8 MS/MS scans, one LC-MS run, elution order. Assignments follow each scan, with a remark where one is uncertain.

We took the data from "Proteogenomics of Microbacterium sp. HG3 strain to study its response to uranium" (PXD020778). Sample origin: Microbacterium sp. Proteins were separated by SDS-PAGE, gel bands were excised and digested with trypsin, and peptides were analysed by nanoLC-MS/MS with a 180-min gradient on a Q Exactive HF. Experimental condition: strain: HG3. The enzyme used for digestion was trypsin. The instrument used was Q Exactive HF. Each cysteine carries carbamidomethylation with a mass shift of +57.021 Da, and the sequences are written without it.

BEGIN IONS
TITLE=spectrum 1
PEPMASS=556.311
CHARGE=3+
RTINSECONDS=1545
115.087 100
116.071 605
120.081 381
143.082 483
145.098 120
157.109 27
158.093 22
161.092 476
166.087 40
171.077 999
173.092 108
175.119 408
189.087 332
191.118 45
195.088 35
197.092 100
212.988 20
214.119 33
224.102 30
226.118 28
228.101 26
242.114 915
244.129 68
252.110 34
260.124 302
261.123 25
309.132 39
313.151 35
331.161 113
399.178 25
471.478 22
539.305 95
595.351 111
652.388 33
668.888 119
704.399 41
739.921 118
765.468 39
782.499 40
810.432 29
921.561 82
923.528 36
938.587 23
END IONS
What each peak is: y1 (175.119) | y6 (782.499) | y8 (938.587) | y11(2+) (595.351) | y12(2+) (668.888) | y13(2+) (704.399) | y14(2+) (739.921) | b2 (189.087) | b3 (260.124) | b4 (331.161) | y1-H2O (157.109) | y1-NH3 (158.093) | y4-NH3 (539.305) | y5-NH3 (652.388) | y6-NH3 (765.468) | y8-NH3 (921.561) | b2-H2O (171.077) | b3-H2O (242.114) | b4-H2O (313.151) | a2 (161.092) | internal AA-CO (115.087) | internal AA (143.082) | internal TA-CO (145.098) | internal TA (173.092) | internal GH (195.088) | internal PQ (226.118) | internal TAA (244.129) | internal GGH (252.110) | internal GGHG (309.132) | internal FGGH (399.178) | Imm-F (120.081)
Match: STAAFGGHGVILPQRR, very likely, 90%
Mods: none | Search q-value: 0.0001 | Measured neutral mass: 1665.911 Da | Order taken from the database: S1-T2, G6-H8, G9-V10, I11-R15

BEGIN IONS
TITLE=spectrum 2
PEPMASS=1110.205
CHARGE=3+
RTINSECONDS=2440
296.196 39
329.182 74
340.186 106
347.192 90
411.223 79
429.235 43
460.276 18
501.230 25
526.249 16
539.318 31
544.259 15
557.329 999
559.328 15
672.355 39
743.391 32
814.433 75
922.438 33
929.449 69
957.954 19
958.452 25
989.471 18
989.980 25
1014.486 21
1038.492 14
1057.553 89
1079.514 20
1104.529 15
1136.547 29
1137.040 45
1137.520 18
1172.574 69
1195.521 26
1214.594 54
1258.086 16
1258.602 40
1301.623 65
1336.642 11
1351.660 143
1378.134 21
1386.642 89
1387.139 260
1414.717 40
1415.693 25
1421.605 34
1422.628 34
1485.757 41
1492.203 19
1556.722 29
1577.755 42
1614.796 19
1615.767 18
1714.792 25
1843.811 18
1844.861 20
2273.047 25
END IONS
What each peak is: y3 (347.192) | y4 (460.276) | y5 (557.329) | y6 (672.355) | y7 (743.391) | y8 (814.433) | y9 (929.449) | y10 (1057.553) | y11 (1172.574) | y12 (1301.623) | y13 (1414.717) | y14 (1485.757) | y15 (1614.796) | y18(2+) (989.471) | b4 (429.235) | b5 (544.259) | b11 (1214.594) | b12 (1351.660) | b14 (1577.755) | b15 (1714.792) | b16(2+) (922.438) | b17(2+) (957.954) | b18(2+) (1014.486) | b20(2+) (1136.547) | b22(2+) (1258.086) | b25(2+) (1386.642) | y3-H2O (329.182) | y5-H2O (539.318) | b3-H2O (296.196) | b4-H2O (411.223) | b5-H2O (526.249) | b25-NH3(2+) (1378.134) | p-NH3(3+) (1104.529) | internal PLE (340.186) | b17(2+)+i (958.452) | y18(2+)+i (989.980) | b20(2+)+i (1137.040) | b25(2+)+i (1387.139)
Match: VTLDDNASEIRHPEHEALEDKDAADPLEAK, near certain, 98%
Mods: none | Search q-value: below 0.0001 | Measured neutral mass: 3327.593 Da | Order taken from the database: V1-D4, N6-R11, P13-E14, E28-K30

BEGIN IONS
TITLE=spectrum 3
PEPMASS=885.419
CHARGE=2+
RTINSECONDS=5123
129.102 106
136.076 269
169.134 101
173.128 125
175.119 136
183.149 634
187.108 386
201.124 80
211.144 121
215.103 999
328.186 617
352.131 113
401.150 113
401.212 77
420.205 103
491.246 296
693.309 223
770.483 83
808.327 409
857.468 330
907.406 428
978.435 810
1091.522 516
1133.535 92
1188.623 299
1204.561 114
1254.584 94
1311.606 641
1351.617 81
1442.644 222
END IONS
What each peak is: y4 (420.205) | y5 (491.246) | y7 (693.309) | y8 (808.327) | y9 (907.406) | y10 (978.435) | y11 (1091.522) | y12 (1254.584) | y13 (1311.606) | y14 (1442.644) | b2 (215.103) | b3 (328.186) | y1-H2O (129.102) | a2 (187.108) | internal MGY (352.131) | Imm-Y (136.076)
Match: DVLMGYLAVDSDAGSEK, near certain, 99%
Mods: none | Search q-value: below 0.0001 | Measured neutral mass: 1768.823 Da | Order taken from the database: D1-V2, S11-D12, G14-K17

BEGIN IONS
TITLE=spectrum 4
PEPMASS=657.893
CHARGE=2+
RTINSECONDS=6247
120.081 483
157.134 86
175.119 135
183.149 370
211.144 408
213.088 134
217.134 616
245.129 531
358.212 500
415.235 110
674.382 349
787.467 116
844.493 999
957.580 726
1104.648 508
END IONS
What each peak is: y1 (175.119) | y6 (674.382) | y7 (787.467) | y8 (844.493) | y9 (957.580) | y10 (1104.648) | b2 (211.144) | b3 (358.212) | a2 (183.149) | internal PF-CO (217.134) | internal PF (245.129) | internal PFLG (415.235) | Imm-F (120.081)
Match: LPFLGIVDTIAR, near certain, 99%
Mods: none | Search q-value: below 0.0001 | Measured neutral mass: 1313.771 Da | Order taken from the database: L1-P2, V7-A11

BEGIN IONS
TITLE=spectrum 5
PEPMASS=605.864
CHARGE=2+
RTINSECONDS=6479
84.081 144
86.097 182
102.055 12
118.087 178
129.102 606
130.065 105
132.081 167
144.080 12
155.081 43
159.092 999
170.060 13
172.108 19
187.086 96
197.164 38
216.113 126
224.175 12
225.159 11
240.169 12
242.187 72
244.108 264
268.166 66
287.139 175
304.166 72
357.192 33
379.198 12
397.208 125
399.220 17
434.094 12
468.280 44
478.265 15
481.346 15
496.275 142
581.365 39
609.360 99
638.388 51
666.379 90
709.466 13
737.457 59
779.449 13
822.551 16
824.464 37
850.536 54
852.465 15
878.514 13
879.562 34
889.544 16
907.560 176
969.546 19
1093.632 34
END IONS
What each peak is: y1 (118.087) | y2 (304.166) | y9 (969.546) | b2 (242.187) | b6 (638.388) | b7 (737.457) | b8 (850.536) | b9 (907.560) | b10 (1093.632) | b2-H2O (224.175) | b2-NH3 (225.159) | b9-H2O (889.544) | a7 (709.466) | a8 (822.551) | a9 (879.562) | internal PG (155.081) | internal GW-CO (216.113) | internal GW (244.108) | internal LPG (268.166) | internal LGW (357.192) | internal PGLE (397.208) | internal PGLEV (496.275) | internal PGLEVL (609.360) | Imm-K-NH3 (84.081) | Imm-L/I (86.097) | Imm-E (102.055) | Imm-W (159.092)
Match: KLPGLEVLGWV, near certain, 99%
Mods: none | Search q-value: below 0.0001 | Measured neutral mass: 1209.713 Da | Order taken from the database: K1-L2, P3-E6

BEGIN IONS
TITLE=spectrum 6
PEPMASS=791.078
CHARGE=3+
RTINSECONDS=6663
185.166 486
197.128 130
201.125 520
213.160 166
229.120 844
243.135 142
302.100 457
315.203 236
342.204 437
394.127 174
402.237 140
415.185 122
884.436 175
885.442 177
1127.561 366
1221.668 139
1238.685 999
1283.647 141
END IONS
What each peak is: y3 (315.203) | y4 (402.237) | y12 (1238.685) | b2 (229.120) | b3 (342.204) | y12-NH3 (1221.668) | b16-H2O(2+) (884.436) | a2 (201.125) | internal IV-CO (185.166) | internal IV (213.160) | internal DAD (302.100) | internal DYD (394.127) | internal DADL (415.185)
Match: IDIVDYDADLPTFVAHALSPAK, toss-up, 60%
Measured neutral mass: 2370.212 Da

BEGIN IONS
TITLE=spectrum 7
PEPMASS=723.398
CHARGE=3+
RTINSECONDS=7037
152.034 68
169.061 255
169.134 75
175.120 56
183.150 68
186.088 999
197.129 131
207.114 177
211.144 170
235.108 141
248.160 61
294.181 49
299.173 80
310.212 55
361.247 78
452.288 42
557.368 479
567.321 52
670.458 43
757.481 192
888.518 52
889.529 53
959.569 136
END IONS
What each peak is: y2 (248.160) | y3 (361.247) | y5 (557.368) | y6 (670.458) | y7 (757.481) | y8 (888.518) | y9 (959.569) | b2 (186.088) | b3 (299.173) | b2-NH3 (169.061) | internal PV-CO (169.134) | internal IP-CO (183.150) | internal PV (197.129) | internal IP (211.144) | internal IPV (310.212) | internal QIPL (452.288) | y8+i (889.529)
Match: GQIPLLQDCLAAMSIPVLTK, very likely, 90%
Mods: only the fixed ones | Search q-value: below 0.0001 | Measured neutral mass: 2167.172 Da | Order taken from the database: G1-Q2, P4-A11, P16-V17, T19-K20

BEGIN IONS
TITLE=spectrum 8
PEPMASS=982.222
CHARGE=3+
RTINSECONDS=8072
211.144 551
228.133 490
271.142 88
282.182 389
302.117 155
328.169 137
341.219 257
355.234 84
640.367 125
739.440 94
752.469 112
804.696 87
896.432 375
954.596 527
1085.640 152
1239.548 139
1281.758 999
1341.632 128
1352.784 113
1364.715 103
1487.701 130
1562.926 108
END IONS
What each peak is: y9 (954.596) | y10 (1085.640) | y12 (1281.758) | y13 (1352.784) | y15 (1562.926) | b3 (271.142) | b8 (752.469) | b14-H2O (1364.715) | internal PL (211.144) | internal PLA (282.182) | internal PVM (328.169) | internal IIQ (355.234)
Match: VNGLALLAVEDDATPLAPVMPVLIIQGSK, very likely, 90%
Mods: none | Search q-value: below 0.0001 | Measured neutral mass: 2943.644 Da | Order taken from the database: V1-G3, L4-A8, V9-T14, P15-L16, P18-V19, P21-K29